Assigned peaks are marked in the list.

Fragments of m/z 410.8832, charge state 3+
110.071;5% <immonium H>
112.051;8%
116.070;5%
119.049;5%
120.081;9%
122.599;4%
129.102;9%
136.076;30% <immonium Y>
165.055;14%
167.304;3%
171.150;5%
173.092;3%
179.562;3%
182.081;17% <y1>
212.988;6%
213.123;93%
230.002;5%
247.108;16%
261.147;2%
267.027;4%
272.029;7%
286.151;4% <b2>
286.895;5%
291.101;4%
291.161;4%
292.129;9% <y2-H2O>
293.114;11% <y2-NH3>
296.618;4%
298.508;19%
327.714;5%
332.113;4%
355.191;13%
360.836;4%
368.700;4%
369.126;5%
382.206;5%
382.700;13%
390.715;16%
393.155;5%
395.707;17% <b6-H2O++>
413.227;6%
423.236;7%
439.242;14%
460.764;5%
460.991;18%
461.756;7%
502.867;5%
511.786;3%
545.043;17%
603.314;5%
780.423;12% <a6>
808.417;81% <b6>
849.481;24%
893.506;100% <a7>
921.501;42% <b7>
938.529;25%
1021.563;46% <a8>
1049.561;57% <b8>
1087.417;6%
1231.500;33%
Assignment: REHRQTIQY
Conf.: fairly confident, 95%
Modifications: none | Formula: C52H83N19O16 | Matched intensity: 47% | Protein match: RNA cytidine acetyltransferase (NAT10, Q9H0A0) | Residues: 362-370 | Protein's organism: Homo sapiens | Order not shown by the fragments: R1-E2, H3-T6

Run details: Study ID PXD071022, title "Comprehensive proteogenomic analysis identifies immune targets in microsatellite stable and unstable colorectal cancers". The sample was obtained from Homo sapiens. Experimental condition: material: primary tumor tissue (sigmoid colon); clinical group: colon adenocarcinoma; extract: HLA class I peptides (W6/32 immunoprecipitation). The peptides went into the measurement without being digested by a protease. These spectra were measured on Orbitrap Ascend.